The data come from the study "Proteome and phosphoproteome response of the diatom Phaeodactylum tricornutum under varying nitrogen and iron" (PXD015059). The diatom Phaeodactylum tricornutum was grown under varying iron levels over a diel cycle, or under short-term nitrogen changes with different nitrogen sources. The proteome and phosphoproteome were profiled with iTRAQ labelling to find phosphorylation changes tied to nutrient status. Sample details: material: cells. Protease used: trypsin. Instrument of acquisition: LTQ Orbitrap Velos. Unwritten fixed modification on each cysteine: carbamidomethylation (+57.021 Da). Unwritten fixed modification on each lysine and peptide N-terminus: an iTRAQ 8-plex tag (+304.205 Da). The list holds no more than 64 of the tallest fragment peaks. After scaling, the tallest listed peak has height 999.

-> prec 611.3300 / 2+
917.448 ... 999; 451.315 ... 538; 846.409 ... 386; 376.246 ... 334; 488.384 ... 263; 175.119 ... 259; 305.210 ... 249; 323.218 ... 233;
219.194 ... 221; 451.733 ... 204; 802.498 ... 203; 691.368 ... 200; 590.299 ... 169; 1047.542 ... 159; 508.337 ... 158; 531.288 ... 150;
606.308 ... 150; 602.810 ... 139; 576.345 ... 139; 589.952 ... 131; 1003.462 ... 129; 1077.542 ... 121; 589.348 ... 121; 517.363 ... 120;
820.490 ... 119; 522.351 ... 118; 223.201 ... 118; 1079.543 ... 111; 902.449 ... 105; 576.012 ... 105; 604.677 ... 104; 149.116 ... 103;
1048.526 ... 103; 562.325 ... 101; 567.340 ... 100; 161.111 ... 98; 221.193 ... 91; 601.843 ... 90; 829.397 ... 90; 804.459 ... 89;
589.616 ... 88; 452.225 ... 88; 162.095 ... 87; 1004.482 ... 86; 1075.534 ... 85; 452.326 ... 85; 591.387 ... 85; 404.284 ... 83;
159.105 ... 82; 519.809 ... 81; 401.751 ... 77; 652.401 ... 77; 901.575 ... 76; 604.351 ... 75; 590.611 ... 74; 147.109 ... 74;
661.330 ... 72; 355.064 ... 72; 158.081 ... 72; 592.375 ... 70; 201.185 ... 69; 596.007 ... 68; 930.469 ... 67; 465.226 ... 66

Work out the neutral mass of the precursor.
Computed: 1220.645 Da. Method: (m/z − 1.00728) × 2.

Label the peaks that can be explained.
175.119 [y1 +R] | 531.288 [y4 +LNE] | 846.409 [y6 +WE] | 376.246 [b1 +A] | 562.325 [b2 +W] | 691.368 [b3 +E] | 804.459 [b4 +L] | 1047.542 [b6 +NE] | 829.397 [y6-NH3] | 602.810 [prec-NH3^2+] | 305.210 [whole tag]

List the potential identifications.
AWELNER
Estimated confidence: 0.85

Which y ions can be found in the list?
y1, y4 and y6.

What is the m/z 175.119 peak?
m/z 175.119 corresponds to y1, i.e. the last residue (R), charge 1+.

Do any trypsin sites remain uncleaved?
It has none.